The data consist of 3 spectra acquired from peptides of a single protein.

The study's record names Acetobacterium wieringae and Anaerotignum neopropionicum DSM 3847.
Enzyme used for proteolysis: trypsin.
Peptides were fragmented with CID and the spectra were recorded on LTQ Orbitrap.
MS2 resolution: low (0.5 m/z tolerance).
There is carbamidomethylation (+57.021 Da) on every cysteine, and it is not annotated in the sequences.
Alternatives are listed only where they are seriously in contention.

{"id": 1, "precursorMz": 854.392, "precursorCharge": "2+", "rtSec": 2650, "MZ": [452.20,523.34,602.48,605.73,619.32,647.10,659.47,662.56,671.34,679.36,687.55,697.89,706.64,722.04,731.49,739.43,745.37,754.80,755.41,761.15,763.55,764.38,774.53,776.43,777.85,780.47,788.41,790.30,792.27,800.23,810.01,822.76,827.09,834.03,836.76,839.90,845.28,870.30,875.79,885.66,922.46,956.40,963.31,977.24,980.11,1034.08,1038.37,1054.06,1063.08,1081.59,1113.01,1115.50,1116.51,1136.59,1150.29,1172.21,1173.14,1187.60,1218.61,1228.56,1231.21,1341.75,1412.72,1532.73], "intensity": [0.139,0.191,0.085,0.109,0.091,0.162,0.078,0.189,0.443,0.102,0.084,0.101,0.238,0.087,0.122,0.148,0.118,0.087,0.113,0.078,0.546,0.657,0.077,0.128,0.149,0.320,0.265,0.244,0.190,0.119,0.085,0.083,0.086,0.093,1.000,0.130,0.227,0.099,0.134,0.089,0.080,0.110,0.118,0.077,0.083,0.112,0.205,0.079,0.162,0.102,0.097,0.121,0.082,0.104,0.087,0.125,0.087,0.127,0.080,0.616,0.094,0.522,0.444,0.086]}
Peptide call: RADFDM(+15.99)LDTFIANY
Probability correct: 0.99
Marked peaks: 671.34 [b11++], 845.28 [precursor-H2O++], 956.40 [y8], 1081.59 [b9], 1218.61 [y10], 1228.56 [b10], 1341.75 [b11], 1412.72 [b12]

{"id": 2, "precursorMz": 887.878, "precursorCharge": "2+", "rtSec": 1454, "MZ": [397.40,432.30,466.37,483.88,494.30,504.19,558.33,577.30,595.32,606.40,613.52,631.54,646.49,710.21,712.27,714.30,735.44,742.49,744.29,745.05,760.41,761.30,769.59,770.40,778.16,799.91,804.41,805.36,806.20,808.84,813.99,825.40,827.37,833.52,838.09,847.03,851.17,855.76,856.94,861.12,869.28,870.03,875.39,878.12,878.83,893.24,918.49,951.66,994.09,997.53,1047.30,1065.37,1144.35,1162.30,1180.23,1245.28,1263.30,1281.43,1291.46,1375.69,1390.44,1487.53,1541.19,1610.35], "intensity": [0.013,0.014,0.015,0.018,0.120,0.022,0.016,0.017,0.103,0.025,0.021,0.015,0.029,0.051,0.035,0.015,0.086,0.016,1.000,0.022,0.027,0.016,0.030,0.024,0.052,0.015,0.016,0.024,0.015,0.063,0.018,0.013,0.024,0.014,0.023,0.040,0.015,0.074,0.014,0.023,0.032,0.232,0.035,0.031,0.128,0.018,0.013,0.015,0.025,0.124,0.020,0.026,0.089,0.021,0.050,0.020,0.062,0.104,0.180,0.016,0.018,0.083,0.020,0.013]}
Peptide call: GTEPVFM(+15.99)DGDDTPYSK
Probability correct: 0.99
Marked peaks: 494.30 [y4], 595.32 [y5], 646.49 [y11++], 710.21 [y6], 735.44 [y13-H2O++], 744.29 [y13++], 760.41 [b7-H2O], 761.30 [b7-H2O isotope], 778.16 [b7], 808.84 [y14++], 875.39 [b8-H2O], 878.83 [precursor-H2O++], 997.53 [y9], 1047.30 [b10-H2O], 1065.37 [b10], 1144.35 [y10], 1162.30 [b11-H2O], 1180.23 [b11], 1263.30 [b12-H2O], 1281.43 [b12], 1291.46 [y11], 1487.53 [y13]

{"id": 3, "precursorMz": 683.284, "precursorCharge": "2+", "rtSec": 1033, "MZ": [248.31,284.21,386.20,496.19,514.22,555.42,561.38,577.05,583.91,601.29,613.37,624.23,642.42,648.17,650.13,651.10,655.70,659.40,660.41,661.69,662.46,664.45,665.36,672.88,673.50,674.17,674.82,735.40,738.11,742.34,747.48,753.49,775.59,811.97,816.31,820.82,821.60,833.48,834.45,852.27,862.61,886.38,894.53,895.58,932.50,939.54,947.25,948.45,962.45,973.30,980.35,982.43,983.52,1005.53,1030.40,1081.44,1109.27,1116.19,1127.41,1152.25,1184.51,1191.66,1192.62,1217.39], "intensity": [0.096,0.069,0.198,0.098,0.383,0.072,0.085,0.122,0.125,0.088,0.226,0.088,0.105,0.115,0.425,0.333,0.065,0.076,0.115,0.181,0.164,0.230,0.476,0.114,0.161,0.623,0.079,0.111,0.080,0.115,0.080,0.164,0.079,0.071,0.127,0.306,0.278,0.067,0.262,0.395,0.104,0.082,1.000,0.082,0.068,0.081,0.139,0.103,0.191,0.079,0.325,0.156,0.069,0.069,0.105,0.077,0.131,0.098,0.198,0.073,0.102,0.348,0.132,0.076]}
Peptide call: FTSGSGSEVQM(+15.99)GY
Probability correct: 0.99
Marked peaks: 386.20 [y3], 496.19 [y4-H2O], 514.22 [y4], 613.37 [y5], 624.23 [b7], 674.17 [precursor-H2O++], 735.40 [b8-H2O], 742.34 [y6], 753.49 [b8], 834.45 [b9-H2O], 852.27 [b9], 886.38 [y8], 962.45 [b10-H2O], 973.30 [y9], 980.35 [b10], 1030.40 [y10], 1127.41 [b11], 1184.51 [b12]

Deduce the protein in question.
Propanediol dehydratase large subunit (pduC, A0A1F2PG46, Acetobacterium wieringae).

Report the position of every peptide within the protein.
RADFDMLDTFIANY (56-69), GTEPVFMDGDDTPYSK (227-242), FTSGSGSEVQMGY (258-270).

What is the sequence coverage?
43 of 553 residues; coverage 8%.